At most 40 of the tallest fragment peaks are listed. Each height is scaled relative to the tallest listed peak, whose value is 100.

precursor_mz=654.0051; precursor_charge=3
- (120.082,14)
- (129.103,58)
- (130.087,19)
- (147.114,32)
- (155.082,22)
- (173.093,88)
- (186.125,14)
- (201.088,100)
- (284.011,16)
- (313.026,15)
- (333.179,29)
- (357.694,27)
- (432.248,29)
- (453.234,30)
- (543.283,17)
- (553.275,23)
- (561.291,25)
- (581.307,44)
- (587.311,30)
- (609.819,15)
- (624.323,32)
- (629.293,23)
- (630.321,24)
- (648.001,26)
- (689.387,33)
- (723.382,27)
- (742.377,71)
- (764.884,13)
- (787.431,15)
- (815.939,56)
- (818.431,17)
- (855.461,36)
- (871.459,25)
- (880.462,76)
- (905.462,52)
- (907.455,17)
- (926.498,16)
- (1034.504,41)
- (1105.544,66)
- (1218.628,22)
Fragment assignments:
- y1 +K, 147.11
- y3 +GE, 333.18
- y4 +V, 432.25
- y5 +E, 561.29
- y6 +K, 689.39
- y7 +Q[Deamidated], 818.43
- y8 +S, 905.46
- y8++, 453.23
- y9 +E, 1034.50
- y10 +A, 1105.54
- y10++, 553.28
- y11 +L, 1218.63
- y11++, 609.82
- y13++ +NI, 723.38
- y14++ +K, 787.43
- y15++ +G, 815.94
- y16++ +E, 880.46
- y16+++, 587.31
- y17+++ +E, 630.32
- b2 +AE, 201.09
- b6, 629.29
- b7 +I, 742.38
- b8 +L, 855.46
- b9 +A, 926.50
- b14++, 764.88
- b17++ +VGE, 907.46
- y1-H2O, 129.10
- y1-NH3, 130.09
- y5-H2O, 543.28
- y16-H2O++, 871.46
- a2, 173.09
- precursor-H2O+++, 648.00
- int(GK), 186.13
Proposed sequence: AEEGKNILAESQ[Deamidated]KEVGEK [0.99]
Theoretical neutral mass: 1958.9797 Da
Bonds covered: 16 of 17
Precursor neutral mass: 1958.993 Da
Residues the ladder does not order: G16-E17

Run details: The sample was prepared from Homo sapiens. Proteolysis: trypsin. These are HCD spectra.